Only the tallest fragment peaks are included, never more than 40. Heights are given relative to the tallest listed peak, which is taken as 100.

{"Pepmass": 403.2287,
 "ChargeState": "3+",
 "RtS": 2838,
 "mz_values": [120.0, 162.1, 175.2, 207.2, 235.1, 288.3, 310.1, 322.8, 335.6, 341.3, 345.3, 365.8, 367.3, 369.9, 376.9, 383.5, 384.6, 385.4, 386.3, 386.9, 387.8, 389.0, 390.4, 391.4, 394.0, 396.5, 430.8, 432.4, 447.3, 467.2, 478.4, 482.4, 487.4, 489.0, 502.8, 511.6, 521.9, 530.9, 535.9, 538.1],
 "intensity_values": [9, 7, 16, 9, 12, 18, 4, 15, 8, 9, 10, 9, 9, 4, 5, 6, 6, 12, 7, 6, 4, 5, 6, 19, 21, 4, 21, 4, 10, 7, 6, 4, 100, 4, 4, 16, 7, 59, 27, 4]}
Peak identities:
| m/z | ion |
|---|---|
| 487.4 | y8^2 |
| 530.9 | y9^2 |
| 430.8 | y7^2 |
| 288.3 | y2 |
| 175.2 | y1 |
| 322.8 | y5^2 |
| 235.1 | b2 |
| 207.2 | a2 |
Putative IDs:
* FSLSEDKLIR: secure, 99%
Mods: none
Formula: C54H90N14O17
Monoisotopic mass: 1206.6608 Da
Explained intensity: 49%
Cleavages seen: 6 of 9
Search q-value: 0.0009
Stretches of unproven order: S4-E5, D6-L8

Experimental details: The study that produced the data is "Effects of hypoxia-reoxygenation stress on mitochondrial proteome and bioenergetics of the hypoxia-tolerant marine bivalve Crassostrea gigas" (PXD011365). Biological source: Magallana gigas. Sample conditions: material: gill mitochondria. The digest was prepared with trypsin. Ion dissociation was performed by CID. Fragment m/z values are accurate only to about 0.5.